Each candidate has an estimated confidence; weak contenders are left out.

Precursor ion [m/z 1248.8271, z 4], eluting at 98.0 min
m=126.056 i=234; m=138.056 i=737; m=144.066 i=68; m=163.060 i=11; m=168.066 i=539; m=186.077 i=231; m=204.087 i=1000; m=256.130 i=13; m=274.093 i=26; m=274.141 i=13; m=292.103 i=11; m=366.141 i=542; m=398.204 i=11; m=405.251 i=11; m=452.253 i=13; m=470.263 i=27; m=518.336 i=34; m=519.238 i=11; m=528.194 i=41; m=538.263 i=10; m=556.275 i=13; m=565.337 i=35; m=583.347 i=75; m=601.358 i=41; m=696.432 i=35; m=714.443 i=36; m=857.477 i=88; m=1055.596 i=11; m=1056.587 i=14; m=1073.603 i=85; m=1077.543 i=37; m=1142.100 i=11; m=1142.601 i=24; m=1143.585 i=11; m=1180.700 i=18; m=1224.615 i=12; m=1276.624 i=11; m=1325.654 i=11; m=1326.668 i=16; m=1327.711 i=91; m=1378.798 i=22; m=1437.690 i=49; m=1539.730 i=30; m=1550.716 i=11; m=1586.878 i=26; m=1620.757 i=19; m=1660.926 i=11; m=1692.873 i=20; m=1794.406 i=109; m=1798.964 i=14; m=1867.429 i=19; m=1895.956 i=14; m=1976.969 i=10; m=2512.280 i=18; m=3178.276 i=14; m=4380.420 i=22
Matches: unassigned
Observed mass: 4991.279 Da

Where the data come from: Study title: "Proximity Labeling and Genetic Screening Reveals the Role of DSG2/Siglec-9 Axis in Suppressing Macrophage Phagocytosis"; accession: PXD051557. The sample derives from Homo sapiens. Conditions of this sample: strain: A375 melanoma cell line; material: cells; extract: streptavidin enrichment of biotinylated proteins. Peptides were generated by digestion with trypsin. The instrument was Q Exactive, and the fragmentation method was HCD.